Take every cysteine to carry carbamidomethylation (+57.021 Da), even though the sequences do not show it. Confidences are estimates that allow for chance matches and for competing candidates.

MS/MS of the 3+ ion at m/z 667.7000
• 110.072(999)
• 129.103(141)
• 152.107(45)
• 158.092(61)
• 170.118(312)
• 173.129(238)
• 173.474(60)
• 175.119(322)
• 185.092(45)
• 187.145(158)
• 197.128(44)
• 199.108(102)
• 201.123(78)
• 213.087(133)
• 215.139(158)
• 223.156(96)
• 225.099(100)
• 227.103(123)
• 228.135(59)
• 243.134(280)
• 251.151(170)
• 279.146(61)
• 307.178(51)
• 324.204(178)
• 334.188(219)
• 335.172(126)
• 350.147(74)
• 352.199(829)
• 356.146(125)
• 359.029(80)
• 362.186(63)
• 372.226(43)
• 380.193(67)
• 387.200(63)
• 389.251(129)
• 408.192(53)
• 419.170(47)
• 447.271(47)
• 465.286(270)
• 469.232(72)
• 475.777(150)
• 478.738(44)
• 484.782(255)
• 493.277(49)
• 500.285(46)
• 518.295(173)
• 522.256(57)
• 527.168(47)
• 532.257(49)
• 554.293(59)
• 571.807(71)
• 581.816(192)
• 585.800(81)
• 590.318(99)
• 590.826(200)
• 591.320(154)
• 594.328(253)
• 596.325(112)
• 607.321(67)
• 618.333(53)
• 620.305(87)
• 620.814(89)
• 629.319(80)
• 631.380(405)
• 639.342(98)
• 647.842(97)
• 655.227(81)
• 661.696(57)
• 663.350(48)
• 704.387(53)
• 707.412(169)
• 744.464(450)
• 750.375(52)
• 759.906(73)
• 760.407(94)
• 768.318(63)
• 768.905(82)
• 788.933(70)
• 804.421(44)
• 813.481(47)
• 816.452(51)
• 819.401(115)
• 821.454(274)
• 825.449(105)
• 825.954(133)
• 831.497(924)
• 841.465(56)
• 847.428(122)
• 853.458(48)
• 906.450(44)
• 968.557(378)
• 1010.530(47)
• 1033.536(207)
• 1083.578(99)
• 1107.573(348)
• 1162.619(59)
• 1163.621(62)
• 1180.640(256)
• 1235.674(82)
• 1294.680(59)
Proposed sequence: K(hib)HLEINPDHSIIETLR, 90%
Mods: hydroxyisobutyrylation on K1
Elemental formula: C88H145N25O28
Precursor error: +4.5 ppm
Bond coverage: 14 of 15
Observed mass: 2000.078 Da
Order taken from the database: T14-L15
Explained peaks: 110.072: Imm-H, 158.092: y1-NH3, 173.129: internal-SI-CO, 175.119: y1, 185.092: internal-PD-CO, 187.145: a1, 197.128: internal-TL-H2O, 201.123: internal-SI, 213.087: internal-PD, 215.139: internal-TL, 223.156: internal-HL-CO, 225.099: internal-HS, 228.135: internal-IN, 243.134: internal-LE, 251.151: internal-HL, 324.204: a2, 334.188: b2-H2O, 335.172: b2-NH3, 350.147: internal-PDH, 352.199: b2, 362.186: internal-HLE-H2O, 372.226: y3-NH3, 380.193: internal-HLE, 389.251: y3, 447.271: b3-H2O, 465.286: b3, 475.777: y8-H2O^2, 484.782: y8^2, 493.277: internal-HLEI, 500.285: y4-H2O, 518.295: y4, 581.816: y10-H2O^2, 585.800: b9^2, 590.826: y10^2, 594.328: b4, 596.325: y15^3, 620.305: b10-H2O^2, 629.319: b10^2, 631.380: y5, 647.842: y11^2, 661.696: prec-H2O^3, 663.350: internal-PDHSII, 704.387: y12^2, 707.412: b5, 744.464: y6, 759.906: y13-H2O^2, 760.407: y13-H2O^2 iso1, 768.905: y13^2, 804.421: b6-NH3, 813.481: y7-H2O, 816.452: y14-H2O^2, 821.454: b6, 825.449: y14^2, 825.954: y14^2 iso1, 831.497: y7, 968.557: y8, 1033.536: b8, 1083.578: y9, 1162.619: y10-H2O, 1163.621: y10-NH3, 1180.640: y10, 1294.680: y11

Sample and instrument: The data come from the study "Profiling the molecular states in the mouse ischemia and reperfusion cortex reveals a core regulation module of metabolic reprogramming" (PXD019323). Species sampled: Mus musculus. The protein sample was treated with trypsin for digestion. Setup: Q Exactive Plus, HCD.